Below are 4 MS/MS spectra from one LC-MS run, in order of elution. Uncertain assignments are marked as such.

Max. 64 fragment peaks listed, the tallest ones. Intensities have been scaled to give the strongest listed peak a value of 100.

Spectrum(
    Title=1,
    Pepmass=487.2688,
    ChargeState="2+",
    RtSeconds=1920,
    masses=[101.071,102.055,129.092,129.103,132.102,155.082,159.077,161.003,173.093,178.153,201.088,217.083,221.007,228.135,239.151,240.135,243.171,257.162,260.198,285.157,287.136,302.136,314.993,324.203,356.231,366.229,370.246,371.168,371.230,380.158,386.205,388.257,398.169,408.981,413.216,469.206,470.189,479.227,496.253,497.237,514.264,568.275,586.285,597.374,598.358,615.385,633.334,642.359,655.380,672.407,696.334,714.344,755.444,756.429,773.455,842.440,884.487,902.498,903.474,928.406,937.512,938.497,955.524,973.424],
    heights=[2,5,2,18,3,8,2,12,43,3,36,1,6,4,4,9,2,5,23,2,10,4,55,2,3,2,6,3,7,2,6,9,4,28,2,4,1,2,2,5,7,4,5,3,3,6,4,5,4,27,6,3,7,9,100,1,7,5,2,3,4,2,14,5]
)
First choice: AETGQVQKI (high, 99%)
Chemical formula: C41H72N12O15; Calculated mass: 972.5240 Da; Protein match: Clathrin heavy chain 1 (CLTC, Q00610); Position in protein: 493-501
Peak identities: 101.071 [Imm-Q]; 102.055 [Imm-E]; 132.102 [y1]; 159.077 [int TG]; 173.093 [a2]; 201.088 [b2]; 228.135 [int QV]; 243.171 [y2-NH3]; 257.162 [int QK]; 260.198 [y2]; 285.157 [int GQV]; 287.136 [int TGQ]; 302.136 [b3]; 356.231 [int VQK]; 370.246 [y3-H2O]; 371.230 [y3-NH3]; 386.205 [int TGQV]; 388.257 [y3]; 413.216 [int GQVQ]; 469.206 [b5-H2O]; 470.189 [b5-NH3]; 568.275 [b6-H2O]; 586.285 [b6]; 598.358 [y5-NH3]; 615.385 [y5]; 655.380 [y6-NH3]; 672.407 [y6]; 696.334 [b7-H2O]; 714.344 [b7]; 755.444 [y7-H2O]; 756.429 [y7-NH3]; 773.455 [y7]; 842.440 [b8]; 884.487 [y8-H2O]; 902.498 [y8]

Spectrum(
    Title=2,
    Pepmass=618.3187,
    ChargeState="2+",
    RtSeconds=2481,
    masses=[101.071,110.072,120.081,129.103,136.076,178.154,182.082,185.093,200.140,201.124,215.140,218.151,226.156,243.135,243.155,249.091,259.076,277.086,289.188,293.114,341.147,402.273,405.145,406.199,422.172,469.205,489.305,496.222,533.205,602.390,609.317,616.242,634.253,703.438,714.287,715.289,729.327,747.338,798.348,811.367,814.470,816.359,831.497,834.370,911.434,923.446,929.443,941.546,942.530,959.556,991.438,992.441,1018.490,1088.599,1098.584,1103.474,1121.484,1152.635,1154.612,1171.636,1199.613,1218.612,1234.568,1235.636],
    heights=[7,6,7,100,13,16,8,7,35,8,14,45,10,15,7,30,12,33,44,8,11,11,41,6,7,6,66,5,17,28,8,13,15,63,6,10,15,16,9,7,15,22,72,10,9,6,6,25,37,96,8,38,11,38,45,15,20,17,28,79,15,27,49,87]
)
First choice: M[Oxidation]EQQTLSIAKA (low, 50%); else M[Oxidation]EQQTISIAKA (low, 50%)
Mass alone cannot separate the I and L versions.
Peak identities (first sequence): 101.071 [Imm-Q]; 200.140 [y2-H2O]; 201.124 [y2-NH3]; 215.140 [int TL]; 218.151 [y2]; 249.091 [a2]; 259.076 [b2-H2O]; 277.086 [b2]; 289.188 [y3]; 341.147 [b3-CH4SO]; 402.273 [y4]; 405.145 [b3]; 469.205 [b4-CH4SO]; 489.305 [y5]; 533.205 [b4]; 602.390 [y6]; 609.317 [p-H2O²⁺]; 616.242 [b5-H2O]; 634.253 [b5]; 703.438 [y7]; 729.327 [b6-H2O]; 747.338 [b6]; 814.470 [y8-NH3]; 816.359 [b7-H2O]; 831.497 [y8]; 834.370 [b7]; 929.443 [b8-H2O]; 941.546 [y9-H2O]; 942.530 [y9-NH3]; 959.556 [y9]; 1018.490 [b9]; 1088.599 [y10]; 1235.636 [p]

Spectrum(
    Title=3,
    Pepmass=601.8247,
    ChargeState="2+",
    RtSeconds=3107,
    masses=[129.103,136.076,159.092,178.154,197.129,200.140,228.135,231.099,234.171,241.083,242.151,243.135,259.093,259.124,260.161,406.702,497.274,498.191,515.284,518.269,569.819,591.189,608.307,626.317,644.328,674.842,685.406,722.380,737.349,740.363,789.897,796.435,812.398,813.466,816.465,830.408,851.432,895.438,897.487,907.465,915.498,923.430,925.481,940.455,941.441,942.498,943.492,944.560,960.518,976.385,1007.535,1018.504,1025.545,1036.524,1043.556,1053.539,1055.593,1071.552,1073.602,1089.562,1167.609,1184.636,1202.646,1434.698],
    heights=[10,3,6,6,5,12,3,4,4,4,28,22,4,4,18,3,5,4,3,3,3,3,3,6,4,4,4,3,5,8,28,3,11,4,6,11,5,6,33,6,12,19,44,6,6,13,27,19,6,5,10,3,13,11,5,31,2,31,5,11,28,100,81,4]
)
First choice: EEKKEWIQI (high, 99%)
Chemical formula: C55H87N13O17; Calculated mass: 1201.6343 Da; Protein match: FYVE, RhoGEF and PH domain-containing protein 3 (FGD3, Q5JSP0); Position in protein: 455-463
Peak identities: 159.092 [Imm-W]; 231.099 [a2]; 241.083 [b2-H2O]; 242.151 [y2-H2O]; 243.135 [y2-NH3]; 259.093 [b2]; 260.161 [y2]; 406.702 [b6-H2O²⁺]; 497.274 [b4-H2O]; 515.284 [b4]; 626.317 [b5-H2O]; 644.328 [b5]; 812.398 [b6-H2O]; 816.465 [y6]; 830.408 [b6]; 915.498 [a7]; 925.481 [b7-H2O]; 943.492 [b7]; 944.560 [y7]; 1043.556 [a8]; 1053.539 [b8-H2O]; 1055.593 [y8-H2O]; 1071.552 [b8]; 1073.602 [y8]; 1202.646 [p]

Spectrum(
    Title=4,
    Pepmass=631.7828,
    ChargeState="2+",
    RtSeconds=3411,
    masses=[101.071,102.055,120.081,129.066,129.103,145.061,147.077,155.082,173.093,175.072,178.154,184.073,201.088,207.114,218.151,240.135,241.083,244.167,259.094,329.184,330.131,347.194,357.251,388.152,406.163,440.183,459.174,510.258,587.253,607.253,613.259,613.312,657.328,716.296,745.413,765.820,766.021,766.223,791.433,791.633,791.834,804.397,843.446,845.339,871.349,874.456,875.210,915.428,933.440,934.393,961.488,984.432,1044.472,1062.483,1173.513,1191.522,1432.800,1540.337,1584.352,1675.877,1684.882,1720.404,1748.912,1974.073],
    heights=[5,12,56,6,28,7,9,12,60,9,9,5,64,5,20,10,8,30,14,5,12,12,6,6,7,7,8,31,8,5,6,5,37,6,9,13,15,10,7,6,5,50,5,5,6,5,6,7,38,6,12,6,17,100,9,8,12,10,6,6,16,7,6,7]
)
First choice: AEEEFFYEKA (high, 99%)
Chemical formula: C59H79N11O20; Calculated mass: 1261.5503 Da; Protein match: BRCA2 and CDKN1A-interacting protein (BCCIP, Q9P287); Position in protein: 251-260
Peak identities: 102.055 [Imm-E]; 120.081 [Imm-F]; 173.093 [a2]; 201.088 [b2]; 218.151 [y2]; 241.083 [int EE-H2O]; 259.094 [int EE]; 329.184 [y3-H2O]; 330.131 [b3]; 347.194 [y3]; 388.152 [int EEF-H2O]; 406.163 [int EEF]; 440.183 [int FYE]; 459.174 [b4]; 510.258 [y4]; 587.253 [int EFFY]; 657.328 [y5]; 804.397 [y6]; 915.428 [y7-H2O]; 933.440 [y7]; 1044.472 [y8-H2O]; 1062.483 [y8]; 1173.513 [b9]; 1191.522 [y9]

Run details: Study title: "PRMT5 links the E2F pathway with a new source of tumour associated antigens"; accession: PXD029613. The sample was sourced from Homo sapiens. Immunopeptidomics of HLA class I peptides from HCT116 colon cancer cells treated with the PRMT5 inhibitor T1-44 or DMSO vehicle. The aim is to find retained-intron-derived peptides presented on MHC class I after PRMT5 inhibition. The sample: strain: HCT116; material: colon cancer cells. Note that the peptides were measured with no protease digestion. Instrument for these spectra: Orbitrap Fusion Lumos.